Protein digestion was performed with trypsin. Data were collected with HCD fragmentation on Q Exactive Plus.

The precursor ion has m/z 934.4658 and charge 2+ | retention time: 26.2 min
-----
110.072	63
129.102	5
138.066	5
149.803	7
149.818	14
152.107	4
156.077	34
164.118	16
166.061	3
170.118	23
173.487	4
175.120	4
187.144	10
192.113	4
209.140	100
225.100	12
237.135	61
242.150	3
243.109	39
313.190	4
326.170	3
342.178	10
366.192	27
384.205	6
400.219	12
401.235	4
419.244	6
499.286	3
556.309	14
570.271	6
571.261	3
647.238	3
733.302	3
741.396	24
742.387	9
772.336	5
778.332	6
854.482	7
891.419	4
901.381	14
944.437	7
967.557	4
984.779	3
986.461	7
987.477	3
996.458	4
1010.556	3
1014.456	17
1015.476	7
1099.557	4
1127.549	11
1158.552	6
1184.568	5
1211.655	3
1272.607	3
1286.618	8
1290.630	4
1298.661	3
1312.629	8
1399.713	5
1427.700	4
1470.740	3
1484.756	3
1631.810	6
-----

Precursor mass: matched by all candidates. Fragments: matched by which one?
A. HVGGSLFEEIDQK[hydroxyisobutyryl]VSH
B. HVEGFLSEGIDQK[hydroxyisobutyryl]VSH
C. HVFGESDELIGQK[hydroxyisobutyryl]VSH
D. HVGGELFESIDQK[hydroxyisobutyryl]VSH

C, i.e. HVFGESDELIGQK[hydroxyisobutyryl]VSH.

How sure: 90%
Peak assignments: a_2 at 209.140, imm H at 110.072, b_2 at 237.135, y_2 at 243.109, y_1 at 156.077, b_3-H2O at 366.192, y_6 at 741.396, b_9 at 1014.456, y_4 at 556.309, b_8 at 901.381, internal GQK[hydroxyisobutyryl] at 400.219, y_2-H2O at 225.100, b_10 at 1127.549, y_3 at 342.178, b_12 at 1312.629, y_7 at 854.482, a_9 at 986.461, b_5 at 570.271, y_14 at 1631.810, b_3 at 384.205, y_1-H2O at 138.066, b_7 at 772.336, b_11 at 1184.568, b_9-H2O at 996.458, y_8 at 967.557, y_12 at 1427.700, y_11 at 1298.661, internal GQK[hydroxyisobutyryl]V at 499.286